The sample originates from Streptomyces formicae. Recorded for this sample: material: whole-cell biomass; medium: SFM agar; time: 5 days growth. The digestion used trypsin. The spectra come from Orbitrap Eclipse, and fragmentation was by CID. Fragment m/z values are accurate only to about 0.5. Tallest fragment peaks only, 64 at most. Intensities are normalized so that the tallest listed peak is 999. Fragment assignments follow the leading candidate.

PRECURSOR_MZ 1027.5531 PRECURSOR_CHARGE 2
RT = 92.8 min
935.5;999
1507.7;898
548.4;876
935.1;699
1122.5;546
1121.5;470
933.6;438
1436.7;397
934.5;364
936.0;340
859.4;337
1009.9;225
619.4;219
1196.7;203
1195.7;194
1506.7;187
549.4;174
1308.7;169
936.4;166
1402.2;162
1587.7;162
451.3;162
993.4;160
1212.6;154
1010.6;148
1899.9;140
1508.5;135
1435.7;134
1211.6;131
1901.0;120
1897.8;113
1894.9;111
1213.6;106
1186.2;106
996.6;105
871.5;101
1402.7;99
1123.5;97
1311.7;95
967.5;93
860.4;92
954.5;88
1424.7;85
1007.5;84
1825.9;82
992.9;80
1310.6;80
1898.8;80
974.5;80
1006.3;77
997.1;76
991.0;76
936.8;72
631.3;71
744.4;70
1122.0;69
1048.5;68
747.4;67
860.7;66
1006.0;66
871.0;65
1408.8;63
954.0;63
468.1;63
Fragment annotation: 548.4 [y2], 1121.5 [b6], 933.6 [y5], 859.4 [b4], 619.4 [y3], 1195.7 [y7], 1506.7 [b9], 549.4 [y2 isotope], 451.3 [y1], 1435.7 [b8], 860.4 [b4 isotope], 1310.6 [y8], 1006.3 [b5], 631.3 [b2], 744.4 [b3], 1048.5 [y6], 747.4 [y4], 468.1 [b1]
First choice: (+304.21)-YYLDFDWQAPK(+304.21) [0.90]
Modified residues: a TMTpro tag on the N-terminus and a TMTpro tag on K11 | Monoisotopic mass: 2053.0806 Da | Error: +5.4 ppm | Bonds covered: 10 of 10 | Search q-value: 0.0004 | Taxon: Streptomyces formicae | Precursor neutral mass: 2053.092 Da | Order taken from the database: none